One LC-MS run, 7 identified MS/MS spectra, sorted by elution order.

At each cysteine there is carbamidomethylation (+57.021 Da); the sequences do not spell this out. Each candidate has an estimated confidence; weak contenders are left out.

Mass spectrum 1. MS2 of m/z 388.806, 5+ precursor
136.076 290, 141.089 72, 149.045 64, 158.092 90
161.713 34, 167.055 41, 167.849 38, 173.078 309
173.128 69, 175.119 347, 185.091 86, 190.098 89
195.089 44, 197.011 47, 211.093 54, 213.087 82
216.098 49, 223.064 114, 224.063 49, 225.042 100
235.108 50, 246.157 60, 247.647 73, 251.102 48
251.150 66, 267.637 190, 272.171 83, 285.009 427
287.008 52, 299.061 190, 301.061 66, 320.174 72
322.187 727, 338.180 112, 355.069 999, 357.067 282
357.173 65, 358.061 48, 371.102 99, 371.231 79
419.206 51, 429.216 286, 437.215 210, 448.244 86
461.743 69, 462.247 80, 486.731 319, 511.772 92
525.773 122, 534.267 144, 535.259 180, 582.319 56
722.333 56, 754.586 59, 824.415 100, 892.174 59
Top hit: GASLHHGRPHLGSVPDFR
Chance of being right: 0.90
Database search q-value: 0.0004
Measured neutral mass: 1938.994 Da
Order not fixed by the main ion series: G1-S3, L4-H10, L11-V14
Annotation:
* 322.19 = y2
* 175.12 = y1
* 437.22 = y3
* 267.64 = y4²⁺
* 534.27 = y4
* 525.77 = b10²⁺
* 338.18 = SLH internal
* 158.09 = y1-NH3
* 448.24 = HGRP internal
* 320.17 = SLH-H2O internal
* 419.21 = y3-H2O
* 216.10 = b3

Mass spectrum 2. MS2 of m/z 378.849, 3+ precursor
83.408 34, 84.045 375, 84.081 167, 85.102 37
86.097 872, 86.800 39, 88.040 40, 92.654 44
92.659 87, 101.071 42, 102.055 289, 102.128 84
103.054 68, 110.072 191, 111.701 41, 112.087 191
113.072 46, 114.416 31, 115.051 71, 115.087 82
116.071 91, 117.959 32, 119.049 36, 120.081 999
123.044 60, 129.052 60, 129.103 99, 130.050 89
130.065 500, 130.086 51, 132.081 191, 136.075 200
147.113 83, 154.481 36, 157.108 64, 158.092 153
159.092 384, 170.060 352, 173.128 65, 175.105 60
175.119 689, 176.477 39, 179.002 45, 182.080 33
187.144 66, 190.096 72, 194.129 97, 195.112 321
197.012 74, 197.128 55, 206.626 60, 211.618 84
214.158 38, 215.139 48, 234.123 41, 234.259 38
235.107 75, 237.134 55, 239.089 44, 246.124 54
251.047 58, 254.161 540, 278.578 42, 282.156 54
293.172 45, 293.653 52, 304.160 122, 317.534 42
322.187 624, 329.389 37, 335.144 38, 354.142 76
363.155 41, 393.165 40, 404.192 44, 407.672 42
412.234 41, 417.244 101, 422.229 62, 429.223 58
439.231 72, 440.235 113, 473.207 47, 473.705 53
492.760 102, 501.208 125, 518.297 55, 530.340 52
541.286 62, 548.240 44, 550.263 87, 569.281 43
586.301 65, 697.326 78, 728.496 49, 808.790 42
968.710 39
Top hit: RPWEEDFR
Chance of being right: 0.99
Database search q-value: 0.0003
Measured neutral mass: 1133.525 Da
Order not fixed by the main ion series: R1-P2, W3-E4, E5-D6
Annotation:
* 120.08 = imm F
* 175.12 = y1
* 322.19 = y2
* 254.16 = b2
* 159.09 = imm W
* 84.05 = imm E-H2O
* 102.06 = imm E
* 112.09 = imm R-NH3
* 158.09 = y1-NH3
* 211.62 = b3-H2O²⁺
* 157.11 = y1-H2O
* 541.29 = a4
* 422.23 = b3-H2O
* 237.13 = b2-NH3
* 569.28 = b4
* 88.04 = imm D

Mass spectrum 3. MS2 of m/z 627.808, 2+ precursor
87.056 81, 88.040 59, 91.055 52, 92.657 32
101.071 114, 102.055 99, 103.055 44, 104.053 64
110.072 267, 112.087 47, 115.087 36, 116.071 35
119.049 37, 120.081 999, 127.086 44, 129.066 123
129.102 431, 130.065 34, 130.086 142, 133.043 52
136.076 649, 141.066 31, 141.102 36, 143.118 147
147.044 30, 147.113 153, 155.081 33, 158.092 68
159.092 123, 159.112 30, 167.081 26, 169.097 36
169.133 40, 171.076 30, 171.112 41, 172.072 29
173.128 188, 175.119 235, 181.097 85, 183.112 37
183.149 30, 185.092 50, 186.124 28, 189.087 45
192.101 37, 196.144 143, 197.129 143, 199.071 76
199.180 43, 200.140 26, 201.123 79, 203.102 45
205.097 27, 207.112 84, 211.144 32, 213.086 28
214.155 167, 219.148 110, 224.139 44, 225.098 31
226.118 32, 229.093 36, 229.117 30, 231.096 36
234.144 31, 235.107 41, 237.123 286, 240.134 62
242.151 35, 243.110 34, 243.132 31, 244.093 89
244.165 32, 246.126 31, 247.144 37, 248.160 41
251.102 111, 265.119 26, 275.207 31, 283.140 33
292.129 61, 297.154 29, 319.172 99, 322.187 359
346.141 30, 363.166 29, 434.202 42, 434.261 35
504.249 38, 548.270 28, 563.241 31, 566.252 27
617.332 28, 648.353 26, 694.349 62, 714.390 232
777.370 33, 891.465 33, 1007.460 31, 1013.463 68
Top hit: QIFGDKEDFR
Chance of being right: 0.98
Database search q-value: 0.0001
Measured neutral mass: 1253.601 Da
Order not fixed by the main ion series: Q1-I2, F3-D5, E7-D8
Annotation:
* 120.08 = imm F
* 322.19 = y2
* 175.12 = y1
* 214.16 = a2
* 101.07 = a1
* 102.06 = imm E
* 158.09 = y1-NH3
* 1013.46 = y8
* 694.35 = y5
* 88.04 = imm D
* 112.09 = imm R-NH3
* 224.14 = b2-H2O
* 242.15 = b2
* 566.25 = y4

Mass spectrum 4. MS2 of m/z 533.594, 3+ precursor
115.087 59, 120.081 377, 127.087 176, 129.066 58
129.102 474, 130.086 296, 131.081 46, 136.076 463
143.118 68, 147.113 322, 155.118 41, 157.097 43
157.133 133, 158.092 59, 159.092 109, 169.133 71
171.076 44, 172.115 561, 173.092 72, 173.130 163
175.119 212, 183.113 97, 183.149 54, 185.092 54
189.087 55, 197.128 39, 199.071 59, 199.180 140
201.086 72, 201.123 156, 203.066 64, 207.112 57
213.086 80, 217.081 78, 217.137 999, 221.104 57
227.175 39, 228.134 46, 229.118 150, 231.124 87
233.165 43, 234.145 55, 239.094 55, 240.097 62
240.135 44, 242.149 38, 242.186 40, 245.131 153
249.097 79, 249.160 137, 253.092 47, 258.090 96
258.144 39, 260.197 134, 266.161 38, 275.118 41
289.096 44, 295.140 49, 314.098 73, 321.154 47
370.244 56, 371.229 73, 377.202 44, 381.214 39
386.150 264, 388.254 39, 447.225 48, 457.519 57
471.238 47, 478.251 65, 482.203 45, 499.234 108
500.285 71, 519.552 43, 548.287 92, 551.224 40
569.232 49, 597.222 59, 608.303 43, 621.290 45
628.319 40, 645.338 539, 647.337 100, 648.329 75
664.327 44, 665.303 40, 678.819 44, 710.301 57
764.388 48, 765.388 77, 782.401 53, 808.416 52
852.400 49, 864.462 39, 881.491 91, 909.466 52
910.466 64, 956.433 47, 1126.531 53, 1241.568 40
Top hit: MLLDSEQHPCQLK
Chance of being right: 0.99
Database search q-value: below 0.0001
Measured neutral mass: 1597.760 Da
Order not fixed by the main ion series: M1-L2, S5-E6
Annotation:
* 217.14 = a2
* 645.34 = y5
* 129.10 = y1-H2O
* 147.11 = y1
* 130.09 = y1-NH3
* 386.15 = PCQ internal
* 245.13 = b2
* 260.20 = y2
* 499.23 = PCQL internal
* 548.29 = y4
* 371.23 = y3-NH3
* 910.47 = y7
* 370.24 = y3-H2O
* 782.40 = y6
* 1126.53 = y9
* 447.23 = y7-NH3²⁺
* 621.29 = y10²⁺
* 482.20 = SEQH internal
* 628.32 = y5-NH3
* 242.19 = y2-H2O
* 1241.57 = y10
* 388.25 = y3

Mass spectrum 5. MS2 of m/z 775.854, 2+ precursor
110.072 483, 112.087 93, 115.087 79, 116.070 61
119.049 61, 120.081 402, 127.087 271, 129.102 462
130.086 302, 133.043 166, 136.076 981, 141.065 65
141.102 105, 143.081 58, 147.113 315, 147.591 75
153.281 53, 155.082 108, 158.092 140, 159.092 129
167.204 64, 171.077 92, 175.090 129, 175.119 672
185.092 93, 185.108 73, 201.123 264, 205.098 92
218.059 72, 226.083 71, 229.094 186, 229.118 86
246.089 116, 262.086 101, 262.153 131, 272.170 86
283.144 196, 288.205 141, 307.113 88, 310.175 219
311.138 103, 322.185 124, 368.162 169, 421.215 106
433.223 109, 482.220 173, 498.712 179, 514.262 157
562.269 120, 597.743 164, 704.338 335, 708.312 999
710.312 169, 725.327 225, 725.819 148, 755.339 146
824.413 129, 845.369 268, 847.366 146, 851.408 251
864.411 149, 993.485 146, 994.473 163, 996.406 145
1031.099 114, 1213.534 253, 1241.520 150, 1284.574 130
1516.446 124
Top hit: RFEEAAFTCEYK
Chance of being right: 0.99
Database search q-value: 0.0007
Measured neutral mass: 1549.693 Da
Order not fixed by the main ion series: R1-E3, T8-E10
Annotation:
* 136.08 = imm Y
* 129.10 = y1-H2O
* 120.08 = imm F
* 704.34 = b6
* 147.11 = y1
* 130.09 = y1-NH3
* 1213.53 = a10
* 851.41 = b7
* 310.18 = y2
* 133.04 = imm C(cam)
* 1241.52 = b10
* 847.37 = y6
* 562.27 = b4
* 433.22 = b3
* 421.22 = y3-H2O
* 112.09 = imm R-NH3

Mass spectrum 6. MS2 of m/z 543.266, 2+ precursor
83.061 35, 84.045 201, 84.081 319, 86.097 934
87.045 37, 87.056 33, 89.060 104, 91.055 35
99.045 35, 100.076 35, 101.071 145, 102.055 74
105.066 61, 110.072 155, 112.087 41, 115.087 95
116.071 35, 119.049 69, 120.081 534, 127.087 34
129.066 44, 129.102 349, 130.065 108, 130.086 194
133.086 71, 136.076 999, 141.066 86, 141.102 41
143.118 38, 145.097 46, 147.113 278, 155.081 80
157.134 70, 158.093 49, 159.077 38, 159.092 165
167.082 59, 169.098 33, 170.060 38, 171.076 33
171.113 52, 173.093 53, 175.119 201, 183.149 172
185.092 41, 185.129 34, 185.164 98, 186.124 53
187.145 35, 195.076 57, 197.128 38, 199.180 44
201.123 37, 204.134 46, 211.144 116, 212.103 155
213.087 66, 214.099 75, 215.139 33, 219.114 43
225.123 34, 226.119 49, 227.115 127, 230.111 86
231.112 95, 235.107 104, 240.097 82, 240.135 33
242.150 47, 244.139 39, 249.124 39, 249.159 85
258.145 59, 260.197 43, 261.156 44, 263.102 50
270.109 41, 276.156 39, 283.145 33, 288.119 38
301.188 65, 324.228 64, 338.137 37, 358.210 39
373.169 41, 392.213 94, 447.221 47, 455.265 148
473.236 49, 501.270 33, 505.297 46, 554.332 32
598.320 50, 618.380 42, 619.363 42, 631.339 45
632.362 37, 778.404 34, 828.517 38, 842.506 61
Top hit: SGYFALGNEK
Chance of being right: 0.99
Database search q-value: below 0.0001
Measured neutral mass: 1084.517 Da
Order not fixed by the main ion series: S1-Y3, A5-L6, G7-N8
Annotation:
* 136.08 = imm Y
* 86.10 = imm L/I
* 120.08 = imm F
* 129.10 = y1-H2O
* 84.08 = imm K-NH3
* 147.11 = y1
* 84.05 = imm E-H2O
* 130.09 = y1-NH3
* 102.06 = imm E
* 258.15 = y2-H2O
* 242.15 = ALG internal
* 447.22 = y4
* 631.34 = y6
* 373.17 = y3-NH3
* 276.16 = y2
* 778.40 = y7
* 87.06 = imm N

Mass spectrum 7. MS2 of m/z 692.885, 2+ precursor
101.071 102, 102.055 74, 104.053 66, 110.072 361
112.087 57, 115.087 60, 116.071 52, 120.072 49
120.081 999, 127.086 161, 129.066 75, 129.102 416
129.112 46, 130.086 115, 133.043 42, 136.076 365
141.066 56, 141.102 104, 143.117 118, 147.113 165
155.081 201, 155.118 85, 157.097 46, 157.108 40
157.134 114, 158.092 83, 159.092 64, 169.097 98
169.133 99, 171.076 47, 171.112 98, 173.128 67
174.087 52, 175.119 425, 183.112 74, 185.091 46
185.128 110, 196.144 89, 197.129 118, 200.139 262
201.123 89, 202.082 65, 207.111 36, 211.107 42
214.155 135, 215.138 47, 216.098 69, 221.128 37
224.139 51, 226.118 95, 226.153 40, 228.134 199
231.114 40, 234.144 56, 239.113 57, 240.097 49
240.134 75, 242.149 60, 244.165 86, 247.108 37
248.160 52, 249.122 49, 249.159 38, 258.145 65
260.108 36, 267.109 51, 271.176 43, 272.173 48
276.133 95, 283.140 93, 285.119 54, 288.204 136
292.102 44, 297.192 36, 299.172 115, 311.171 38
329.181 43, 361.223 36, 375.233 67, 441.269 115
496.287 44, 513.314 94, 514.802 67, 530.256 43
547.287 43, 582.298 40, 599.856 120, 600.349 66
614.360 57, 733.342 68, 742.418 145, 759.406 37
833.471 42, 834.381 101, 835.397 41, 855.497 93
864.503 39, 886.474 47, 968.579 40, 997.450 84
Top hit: NSTNLIQTPQIR
Chance of being right: 0.90
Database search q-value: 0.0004
Measured neutral mass: 1383.755 Da
Order not fixed by the main ion series: N1-S2, T3-N4, P9-Q10
Annotation:
* 175.12 = y1
* 742.42 = y6
* 288.20 = y2
* 101.07 = imm Q
* 513.31 = y4
* 855.50 = y7
* 158.09 = y1-NH3
* 202.08 = b2
* 112.09 = imm R-NH3
* 614.36 = y5
* 285.12 = b3-H2O
* 174.09 = a2
* 129.11 = imm R
* 496.29 = y4-NH3
* 530.26 = b5
* 271.18 = y2-NH3
* 968.58 = y8
* 157.11 = y1-H2O

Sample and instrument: The sample derives from Homo sapiens. Sample conditions: strain: MO3.13 oligodendroglial cell line; material: cells; treatment: untreated control; medium: DMEM high glucose with 10% FBS. The digest was prepared with trypsin. Fragmentation was carried out by HCD, with Q Exactive as the instrument.